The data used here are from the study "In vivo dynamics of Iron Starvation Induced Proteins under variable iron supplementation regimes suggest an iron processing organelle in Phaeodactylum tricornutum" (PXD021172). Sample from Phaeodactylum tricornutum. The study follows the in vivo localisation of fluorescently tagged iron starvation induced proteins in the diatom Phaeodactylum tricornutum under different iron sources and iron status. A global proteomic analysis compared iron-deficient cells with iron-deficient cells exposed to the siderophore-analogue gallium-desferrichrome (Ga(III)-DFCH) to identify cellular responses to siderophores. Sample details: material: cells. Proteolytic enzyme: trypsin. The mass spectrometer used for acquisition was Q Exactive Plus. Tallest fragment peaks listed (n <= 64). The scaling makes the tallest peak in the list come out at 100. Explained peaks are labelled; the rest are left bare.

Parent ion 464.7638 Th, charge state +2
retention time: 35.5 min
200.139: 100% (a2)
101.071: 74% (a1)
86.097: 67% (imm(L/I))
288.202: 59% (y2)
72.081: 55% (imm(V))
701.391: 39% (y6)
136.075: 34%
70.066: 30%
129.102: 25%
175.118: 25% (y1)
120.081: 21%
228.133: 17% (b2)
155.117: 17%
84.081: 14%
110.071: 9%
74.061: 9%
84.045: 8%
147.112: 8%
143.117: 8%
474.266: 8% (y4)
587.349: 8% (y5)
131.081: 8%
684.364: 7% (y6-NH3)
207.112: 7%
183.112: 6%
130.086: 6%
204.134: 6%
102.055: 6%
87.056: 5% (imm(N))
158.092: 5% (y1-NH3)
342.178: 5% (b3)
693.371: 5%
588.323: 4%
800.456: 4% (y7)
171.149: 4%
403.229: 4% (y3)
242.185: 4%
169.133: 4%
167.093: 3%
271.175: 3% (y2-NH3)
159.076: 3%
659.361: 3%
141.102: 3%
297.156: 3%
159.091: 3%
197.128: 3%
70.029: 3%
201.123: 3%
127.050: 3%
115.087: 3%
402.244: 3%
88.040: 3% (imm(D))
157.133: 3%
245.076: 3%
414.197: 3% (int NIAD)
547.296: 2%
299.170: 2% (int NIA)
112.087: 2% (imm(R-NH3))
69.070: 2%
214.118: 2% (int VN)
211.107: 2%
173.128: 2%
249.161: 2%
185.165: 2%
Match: [+57.0215]-AVNIADLR
Confidence: 0.85
Next best: n/a
Chemical formula: C39H69N13O13
Calculated mass: 927.5138 Da
Explained intensity: 63%
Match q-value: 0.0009
Protein: Uncharacterized protein (PTTT1_LOCUS47035, A0A8J9T5A4)
Neutral mass: 927.513 Da
Order taken from the database: none